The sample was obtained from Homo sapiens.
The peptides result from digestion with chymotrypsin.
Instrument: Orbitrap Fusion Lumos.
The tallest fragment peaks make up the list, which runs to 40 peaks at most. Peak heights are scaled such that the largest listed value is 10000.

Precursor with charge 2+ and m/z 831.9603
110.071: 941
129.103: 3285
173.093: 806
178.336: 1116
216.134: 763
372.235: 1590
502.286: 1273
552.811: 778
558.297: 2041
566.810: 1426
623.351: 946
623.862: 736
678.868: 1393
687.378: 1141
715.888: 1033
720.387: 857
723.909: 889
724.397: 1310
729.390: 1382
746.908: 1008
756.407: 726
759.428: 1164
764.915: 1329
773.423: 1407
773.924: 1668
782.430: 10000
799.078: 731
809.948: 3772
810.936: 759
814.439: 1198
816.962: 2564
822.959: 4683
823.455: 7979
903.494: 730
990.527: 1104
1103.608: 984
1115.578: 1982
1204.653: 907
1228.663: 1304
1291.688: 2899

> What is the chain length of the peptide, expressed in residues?
The peptide is 15 residues long.

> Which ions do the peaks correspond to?
internal TA 173.093 | b2 216.134 | b3 372.235 | b9²⁺ 502.286 | b10-NH3²⁺ 558.297 | b10²⁺ 566.810 | b11²⁺ 623.351 | b12-NH3²⁺ 678.868 | b12²⁺ 687.378 | y13-NH3²⁺ 715.888 | y13²⁺ 724.397 | b13-NH3²⁺ 729.390 | b14-NH3²⁺ 764.915 | b14²⁺ 773.423 | b14²⁺+i 773.924 | p-H2O²⁺ 822.959 | p-NH3²⁺ 823.455 | y8 903.494 | y9 990.527 | y10 1103.608 | b10-NH3 1115.578 | y11 1204.653 | b11-NH3 1228.663 | y12 1291.688

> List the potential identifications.
SKRSTISSREIQTAV, 99%